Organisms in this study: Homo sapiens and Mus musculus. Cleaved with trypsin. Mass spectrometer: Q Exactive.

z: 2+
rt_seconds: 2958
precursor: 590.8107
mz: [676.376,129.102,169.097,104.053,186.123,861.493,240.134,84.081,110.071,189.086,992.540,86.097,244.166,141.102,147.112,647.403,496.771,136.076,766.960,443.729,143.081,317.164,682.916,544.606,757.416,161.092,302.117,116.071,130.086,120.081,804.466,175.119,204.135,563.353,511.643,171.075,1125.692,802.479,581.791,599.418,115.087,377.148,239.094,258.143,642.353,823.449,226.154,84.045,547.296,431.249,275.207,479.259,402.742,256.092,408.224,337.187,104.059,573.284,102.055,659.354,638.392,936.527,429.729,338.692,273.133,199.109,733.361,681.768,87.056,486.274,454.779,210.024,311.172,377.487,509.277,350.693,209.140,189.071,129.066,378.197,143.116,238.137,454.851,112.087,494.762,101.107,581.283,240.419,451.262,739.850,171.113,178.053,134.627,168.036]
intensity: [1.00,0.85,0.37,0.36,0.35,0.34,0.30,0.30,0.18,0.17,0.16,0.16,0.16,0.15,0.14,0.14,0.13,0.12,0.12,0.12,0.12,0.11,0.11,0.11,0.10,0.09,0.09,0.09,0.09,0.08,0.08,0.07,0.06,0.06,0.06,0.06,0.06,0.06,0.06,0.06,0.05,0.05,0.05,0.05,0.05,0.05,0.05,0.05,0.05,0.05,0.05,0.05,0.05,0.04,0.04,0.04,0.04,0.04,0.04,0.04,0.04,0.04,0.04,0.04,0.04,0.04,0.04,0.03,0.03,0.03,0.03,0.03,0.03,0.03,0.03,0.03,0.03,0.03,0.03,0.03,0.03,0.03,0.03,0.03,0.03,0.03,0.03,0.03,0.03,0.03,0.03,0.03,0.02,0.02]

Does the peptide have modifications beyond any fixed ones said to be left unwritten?
No modification to report.

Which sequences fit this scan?
STMGKPQRLY, very high, 99%

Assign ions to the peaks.
y(3)	451.262
y(5)	676.376
y(5)++	338.692
y(6)	804.466
y(6)++	402.742
y(7)	861.493
y(7)++	431.249
y(8)	992.540
y(8)++	496.771
y(9)++	547.296
b(2)	189.086
b(4)	377.148
b(8)++	443.729
y(5)-NH3	659.354
b(2)-H2O	171.075
b(3)-H2O	302.117
a(2)	161.092
int. MGK	317.164
immonium Q-NH3	84.045
immonium K-NH3	84.081
immonium L/I	86.097
immonium K	101.107
immonium M	104.053
immonium R-NH3	112.087
immonium Y	136.076